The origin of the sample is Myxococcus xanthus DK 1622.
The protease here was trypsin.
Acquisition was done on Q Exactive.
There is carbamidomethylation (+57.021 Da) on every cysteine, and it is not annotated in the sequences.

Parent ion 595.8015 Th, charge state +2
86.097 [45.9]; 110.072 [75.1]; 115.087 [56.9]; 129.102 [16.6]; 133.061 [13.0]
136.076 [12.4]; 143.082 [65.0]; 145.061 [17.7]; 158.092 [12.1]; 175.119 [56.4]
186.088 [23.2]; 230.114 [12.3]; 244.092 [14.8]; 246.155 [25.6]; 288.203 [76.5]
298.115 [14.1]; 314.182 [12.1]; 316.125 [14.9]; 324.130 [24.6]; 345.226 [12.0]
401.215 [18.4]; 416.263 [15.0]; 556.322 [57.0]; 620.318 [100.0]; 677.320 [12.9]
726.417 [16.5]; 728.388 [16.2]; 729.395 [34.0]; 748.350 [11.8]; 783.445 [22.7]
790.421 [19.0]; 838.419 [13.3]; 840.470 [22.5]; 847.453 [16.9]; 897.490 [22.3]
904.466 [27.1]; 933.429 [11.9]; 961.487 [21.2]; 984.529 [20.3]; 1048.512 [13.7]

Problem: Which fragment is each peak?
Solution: 620.318: y6, 143.082: b2, 556.322: y6-CH4SO, 115.087: a2, 175.119: y1, 86.097: immonium L/I, 904.466: y10, 246.155: y2, 783.445: y9-CH4SO, 840.470: y10-CH4SO, 897.490: y11-CH4SO, 961.487: y11, 984.529: y12-CH4SO, 790.421: y8, 145.061: int. SG, 847.453: y9, 416.263: y4, 1048.512: y12, 230.114: b3, 158.092: y1-NH3, 345.226: y3

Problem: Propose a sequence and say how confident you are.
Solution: AASGGGGIGM[Oxidation]AVAR - near certain

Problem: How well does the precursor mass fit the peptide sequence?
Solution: m/z calculated: 595.8010. Resulting error: +0.9 ppm.

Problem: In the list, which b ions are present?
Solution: b2 and b3.